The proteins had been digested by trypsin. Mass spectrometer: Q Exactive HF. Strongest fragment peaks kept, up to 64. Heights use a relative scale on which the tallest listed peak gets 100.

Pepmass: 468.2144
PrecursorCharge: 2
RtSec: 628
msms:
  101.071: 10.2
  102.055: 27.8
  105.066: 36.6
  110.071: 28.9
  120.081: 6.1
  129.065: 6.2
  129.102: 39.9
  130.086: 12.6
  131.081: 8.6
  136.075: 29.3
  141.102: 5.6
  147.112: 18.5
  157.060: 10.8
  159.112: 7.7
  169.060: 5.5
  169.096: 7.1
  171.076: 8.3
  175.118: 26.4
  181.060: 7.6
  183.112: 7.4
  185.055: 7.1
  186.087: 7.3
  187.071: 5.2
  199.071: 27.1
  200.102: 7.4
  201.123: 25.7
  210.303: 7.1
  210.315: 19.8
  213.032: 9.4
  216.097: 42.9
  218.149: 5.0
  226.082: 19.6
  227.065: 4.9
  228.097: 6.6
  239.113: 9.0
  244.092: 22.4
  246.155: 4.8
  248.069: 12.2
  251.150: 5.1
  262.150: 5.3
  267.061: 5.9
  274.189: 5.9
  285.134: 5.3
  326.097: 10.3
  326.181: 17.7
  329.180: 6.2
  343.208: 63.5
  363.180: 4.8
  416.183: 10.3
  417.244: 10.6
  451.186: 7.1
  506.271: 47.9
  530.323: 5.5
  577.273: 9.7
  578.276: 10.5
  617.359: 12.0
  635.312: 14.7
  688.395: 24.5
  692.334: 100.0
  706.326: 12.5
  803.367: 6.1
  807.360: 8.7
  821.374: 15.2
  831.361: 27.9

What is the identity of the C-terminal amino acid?
Residue: arginine (R).

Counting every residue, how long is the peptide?
Peptide length = 8 residues.

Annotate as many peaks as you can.
175.12 y1 | 246.16 y2 | 343.21 y3 | 506.27 y4 | 635.31 y5 | 692.33 y6 | 821.37 y7 | 244.09 b2 | 326.18 y3-NH3 | 803.37 y7-H2O | 226.08 b2-H2O | 227.07 b2-NH3 | 216.10 a2 | 141.10 internal PA-CO | 169.06 internal EG-H2O | 169.10 internal PA | 187.07 internal EG | 102.06 Imm-E | 136.08 Imm-Y

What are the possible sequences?
NEGEYPAR (0.99)

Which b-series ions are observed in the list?
b2.